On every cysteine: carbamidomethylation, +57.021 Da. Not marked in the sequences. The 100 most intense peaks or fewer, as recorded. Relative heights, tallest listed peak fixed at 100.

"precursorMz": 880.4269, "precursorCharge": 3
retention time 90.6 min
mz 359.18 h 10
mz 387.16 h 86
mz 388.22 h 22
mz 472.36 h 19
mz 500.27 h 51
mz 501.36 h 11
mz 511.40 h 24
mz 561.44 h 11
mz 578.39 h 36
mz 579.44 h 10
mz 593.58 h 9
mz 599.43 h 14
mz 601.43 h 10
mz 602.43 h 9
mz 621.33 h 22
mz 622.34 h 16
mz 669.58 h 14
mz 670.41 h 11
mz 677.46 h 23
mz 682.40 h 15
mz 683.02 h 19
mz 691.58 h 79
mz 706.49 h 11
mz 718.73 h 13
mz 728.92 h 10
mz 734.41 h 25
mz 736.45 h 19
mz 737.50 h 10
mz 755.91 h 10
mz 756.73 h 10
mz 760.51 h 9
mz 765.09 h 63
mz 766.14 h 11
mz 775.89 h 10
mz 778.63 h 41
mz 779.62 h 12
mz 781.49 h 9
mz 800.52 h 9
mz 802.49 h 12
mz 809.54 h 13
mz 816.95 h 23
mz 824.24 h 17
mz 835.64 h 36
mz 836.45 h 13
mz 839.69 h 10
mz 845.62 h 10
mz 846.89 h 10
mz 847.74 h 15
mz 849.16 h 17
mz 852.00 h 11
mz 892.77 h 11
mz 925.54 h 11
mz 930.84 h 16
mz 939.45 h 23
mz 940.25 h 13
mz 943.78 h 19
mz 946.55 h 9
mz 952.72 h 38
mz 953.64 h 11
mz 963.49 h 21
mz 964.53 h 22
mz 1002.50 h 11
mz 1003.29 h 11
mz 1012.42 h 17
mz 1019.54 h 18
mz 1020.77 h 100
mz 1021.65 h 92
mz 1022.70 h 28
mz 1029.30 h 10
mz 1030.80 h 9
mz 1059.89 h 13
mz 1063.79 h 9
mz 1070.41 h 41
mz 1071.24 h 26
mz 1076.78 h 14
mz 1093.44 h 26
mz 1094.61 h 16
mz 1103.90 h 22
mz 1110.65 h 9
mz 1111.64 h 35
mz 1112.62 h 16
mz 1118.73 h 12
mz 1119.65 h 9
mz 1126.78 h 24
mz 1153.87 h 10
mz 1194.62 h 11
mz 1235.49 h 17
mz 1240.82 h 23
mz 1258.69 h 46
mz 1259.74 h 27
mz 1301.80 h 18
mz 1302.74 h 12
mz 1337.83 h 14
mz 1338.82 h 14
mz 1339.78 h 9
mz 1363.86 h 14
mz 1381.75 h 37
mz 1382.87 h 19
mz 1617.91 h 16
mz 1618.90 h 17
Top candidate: GIYTSDVFDLFPGTYQTLEM[+15.9949]TPK
Posterior probability: 99%
Share of listed intensity explained: 28%
Cleavages seen: 10 of 22
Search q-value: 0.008
Precursor neutral mass: 2638.259 Da
Ions assigned: 621.33 = y5 | 669.58 = b12-18(2+) | 691.58 = y12(2+) | 734.41 = y6 | 736.45 = b7 | 737.50 = b7 M+1 | 765.09 = y13(2+) | 835.64 = y7 | 836.45 = y7 M+1 | 946.55 = y8-17 | 952.72 = y16(2+) | 963.49 = y8 | 1059.89 = y18(2+) | 1111.64 = b10 | 1112.62 = b10 M+1 | 1153.87 = y20(2+) | 1235.49 = y21(2+) | 1258.69 = b11 | 1259.74 = b11 M+1 | 1381.75 = y12 | 1382.87 = y12 M+1

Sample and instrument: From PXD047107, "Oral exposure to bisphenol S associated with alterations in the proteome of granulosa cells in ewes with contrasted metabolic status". Sample from Ovis aries. Sample details: strain: Ile-de-France; material: granulosa cells from preovulatory follicles; fraction: gel band 1. Protein digestion was performed with trypsin. MS instrument: LTQ Orbitrap Velos. Fragment tolerance: 0.5 m/z.